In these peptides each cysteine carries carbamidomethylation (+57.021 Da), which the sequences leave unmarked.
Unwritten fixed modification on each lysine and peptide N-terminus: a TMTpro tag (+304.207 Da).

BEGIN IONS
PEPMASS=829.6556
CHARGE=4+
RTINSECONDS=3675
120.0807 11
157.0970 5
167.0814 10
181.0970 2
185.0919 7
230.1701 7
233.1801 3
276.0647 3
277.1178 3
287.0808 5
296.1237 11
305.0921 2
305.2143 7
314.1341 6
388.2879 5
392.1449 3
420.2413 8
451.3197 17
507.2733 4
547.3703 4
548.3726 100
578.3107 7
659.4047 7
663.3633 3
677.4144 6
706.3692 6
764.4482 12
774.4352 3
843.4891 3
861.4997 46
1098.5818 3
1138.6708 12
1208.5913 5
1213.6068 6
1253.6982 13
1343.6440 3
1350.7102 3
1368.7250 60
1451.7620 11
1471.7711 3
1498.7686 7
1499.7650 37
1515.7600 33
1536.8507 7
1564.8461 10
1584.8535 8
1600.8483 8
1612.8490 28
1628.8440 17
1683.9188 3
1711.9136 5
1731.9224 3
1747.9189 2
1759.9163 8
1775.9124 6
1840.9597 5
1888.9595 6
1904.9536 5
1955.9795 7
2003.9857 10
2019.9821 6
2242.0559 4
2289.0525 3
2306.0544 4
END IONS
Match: DSAQKDDM(ox)IFEDCGSMPSEPK (prob. 0.60); DSAQKDDMIFEDCGSM(ox)PSEPK (prob. 0.40)
The fragments leave the site open.
Protein match: Sodium/potassium-transporting ATPase subunit beta-1 (Atp1b1, P07340) | Protein positions: 114-134 | Species: Rattus norvegicus | Neutral mass: 3314.593 Da
Fragment ions, assuming the first: 548.3726 y2; 1368.7250 b7; 861.4997 y5; 1515.7600 b8; 1628.8440 b9; 451.3197 y1; 1253.6982 b6; 764.4482 y4; 1138.6708 b5; 1451.7620 b8-CH4SO; 120.0807 F immonium; 296.1237 int PSE-H2O; 167.0814 int PS-H2O; 1564.8461 b9-CH4SO; 1600.8483 a9; 420.2413 b1; 305.2143 whole tag; 185.0919 int PS; 659.4047 y3-H2O; 578.3107 b3; 1955.9795 b12-CH4SO; 314.1341 int PSE; 706.3692 b4; 677.4144 y3; 1775.9124 b10; 2019.9821 b12; 157.0970 int PS-CO; 1711.9136 b10-CH4SO; 1904.9536 b11; 1840.9597 b11-CH4SO; 287.0808 int CGS-H2O; 507.2733 b2; 2306.0544 b15-H2O; 276.0647 int DC; 277.1178 int FE; 392.1449 int FED; 843.4891 y5-H2O; 1350.7102 b7-H2O; 663.3633 int KDD; 1747.9189 a10; 305.0921 int CGS

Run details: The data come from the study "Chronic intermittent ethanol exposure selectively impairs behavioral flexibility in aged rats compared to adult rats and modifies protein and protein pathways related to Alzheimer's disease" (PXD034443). organism=Rattus norvegicus. Conditions of this sample: material: hippocampus; time: young adult (8 weeks old at start); tmt mix: ethanol gavage and water gavage rats; fraction: 15. The peptides come from proteins digested with trypsin. MS instrument: Q Exactive HF.